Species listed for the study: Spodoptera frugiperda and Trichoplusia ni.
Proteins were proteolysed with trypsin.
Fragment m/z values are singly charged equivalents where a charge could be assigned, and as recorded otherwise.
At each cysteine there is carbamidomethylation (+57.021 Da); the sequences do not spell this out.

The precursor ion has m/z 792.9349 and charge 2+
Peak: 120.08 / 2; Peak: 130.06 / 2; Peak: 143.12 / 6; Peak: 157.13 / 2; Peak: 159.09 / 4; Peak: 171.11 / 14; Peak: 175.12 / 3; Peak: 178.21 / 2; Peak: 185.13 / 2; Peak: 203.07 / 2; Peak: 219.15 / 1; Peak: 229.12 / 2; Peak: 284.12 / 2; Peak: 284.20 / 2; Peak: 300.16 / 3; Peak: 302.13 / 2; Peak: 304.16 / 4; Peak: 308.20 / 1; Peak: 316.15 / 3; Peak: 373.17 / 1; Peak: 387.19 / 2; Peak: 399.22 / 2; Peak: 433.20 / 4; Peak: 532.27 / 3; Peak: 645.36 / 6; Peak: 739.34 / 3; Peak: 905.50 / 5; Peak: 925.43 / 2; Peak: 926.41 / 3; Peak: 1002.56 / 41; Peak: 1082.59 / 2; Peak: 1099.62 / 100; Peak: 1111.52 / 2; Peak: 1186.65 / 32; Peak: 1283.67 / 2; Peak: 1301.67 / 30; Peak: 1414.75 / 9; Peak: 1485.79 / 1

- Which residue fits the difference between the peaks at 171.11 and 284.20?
  The residue matching the gap of 113.09 is leucine or isoleucine (L/I), residue mass 113.08.

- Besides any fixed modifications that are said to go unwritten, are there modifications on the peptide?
  No modifications to list.

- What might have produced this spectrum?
  VALDSPPLFLVEER, probability 99%

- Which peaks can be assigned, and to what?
  175.12  y(1)
304.16  y(2)
433.20  y(3)
532.27  y(4)
645.36  y(5)
905.50  y(7)
1002.56  y(8)
1099.62  y(9)
1186.65  y(10)
1301.67  y(11)
1414.75  y(12)
1485.79  y(13)
171.11  b(2)
284.20  b(3)
399.22  b(4)
1082.59  y(9)-NH3
1283.67  y(11)-H2O
143.12  a(2)
157.13  int(AL-CO)
185.13  int(AL)
203.07  int(DS)
229.12  int(LD)
300.16  int(ALD)
308.20  int(PPL)
316.15  int(LDS)
387.19  int(ALDS)
120.08  Imm-F

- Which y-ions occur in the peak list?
  y1, y2, y3, y4, y5, y7, y8, y9, y10, y11, y12 and y13.

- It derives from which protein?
  Baculoviral IAP repeat-containing protein 5 (LOC113494845, A0A7E5VLD9, Trichoplusia ni), residues 4 to 17.